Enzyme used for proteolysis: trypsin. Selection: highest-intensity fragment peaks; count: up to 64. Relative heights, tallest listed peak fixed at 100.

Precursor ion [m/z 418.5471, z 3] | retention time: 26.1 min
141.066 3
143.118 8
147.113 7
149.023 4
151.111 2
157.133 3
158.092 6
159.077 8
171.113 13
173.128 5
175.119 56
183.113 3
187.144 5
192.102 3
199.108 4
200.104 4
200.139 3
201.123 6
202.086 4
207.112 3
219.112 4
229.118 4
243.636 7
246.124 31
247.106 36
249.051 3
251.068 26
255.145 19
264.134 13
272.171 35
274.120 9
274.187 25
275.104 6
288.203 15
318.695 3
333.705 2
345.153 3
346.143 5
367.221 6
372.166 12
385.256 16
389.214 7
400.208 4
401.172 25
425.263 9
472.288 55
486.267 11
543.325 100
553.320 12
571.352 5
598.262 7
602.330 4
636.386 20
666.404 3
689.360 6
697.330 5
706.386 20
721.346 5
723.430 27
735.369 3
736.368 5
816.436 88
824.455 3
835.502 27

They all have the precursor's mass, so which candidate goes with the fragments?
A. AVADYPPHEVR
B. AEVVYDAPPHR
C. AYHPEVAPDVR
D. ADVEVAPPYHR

Answer: C
The number of matched b and y ions is 3 for A, 1 for B, 8 for C and 1 for D.

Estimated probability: 0.99
Peak annotations: y1-NH3 = 158.092 | y1 = 175.119 | a2 = 207.112 | y4²⁺ = 243.636 | y2 = 274.187 | b3 = 372.166 | y3 = 389.214 | y4 = 486.267 | b5 = 598.262 | b6 = 697.330